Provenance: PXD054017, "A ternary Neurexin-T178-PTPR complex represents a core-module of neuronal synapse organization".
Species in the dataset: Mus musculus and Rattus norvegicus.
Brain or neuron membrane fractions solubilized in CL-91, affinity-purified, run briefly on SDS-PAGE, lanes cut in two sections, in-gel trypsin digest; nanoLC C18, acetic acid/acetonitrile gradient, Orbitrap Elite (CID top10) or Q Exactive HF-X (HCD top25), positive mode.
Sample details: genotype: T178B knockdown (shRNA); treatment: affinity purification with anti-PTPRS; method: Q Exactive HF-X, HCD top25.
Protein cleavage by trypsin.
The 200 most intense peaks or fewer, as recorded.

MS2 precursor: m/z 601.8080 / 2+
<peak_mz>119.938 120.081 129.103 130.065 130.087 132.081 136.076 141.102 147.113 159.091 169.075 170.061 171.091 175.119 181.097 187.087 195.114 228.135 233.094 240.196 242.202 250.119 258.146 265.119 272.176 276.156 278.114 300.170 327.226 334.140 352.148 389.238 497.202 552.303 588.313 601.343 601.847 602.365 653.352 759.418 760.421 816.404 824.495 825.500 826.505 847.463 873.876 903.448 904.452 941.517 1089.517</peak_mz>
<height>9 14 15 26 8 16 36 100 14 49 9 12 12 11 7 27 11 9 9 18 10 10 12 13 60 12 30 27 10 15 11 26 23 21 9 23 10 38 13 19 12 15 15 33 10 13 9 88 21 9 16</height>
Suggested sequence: IWSYTYLEK
Reliability: 0.99
Precursor error: -0.4 ppm
Explained intensity: 44%
Bonds covered: 7 of 8
Observed mass: 1201.601 Da
Annotated peaks:
m/z 903.45: y7
m/z 272.18: a2
m/z 159.09: W immonium
m/z 136.08: Y immonium
m/z 300.17: b2
m/z 389.24: y3
m/z 552.30: y4
m/z 904.45: y7 M+1
m/z 1089.52: y8
m/z 129.10: y1-H2O
m/z 334.14: int(SYT-H2O)
m/z 147.11: y1
m/z 653.35: y5
m/z 265.12: int(YT)
m/z 258.15: y2-H2O
m/z 276.16: y2
m/z 352.15: int(SYT)
m/z 130.09: y1-NH3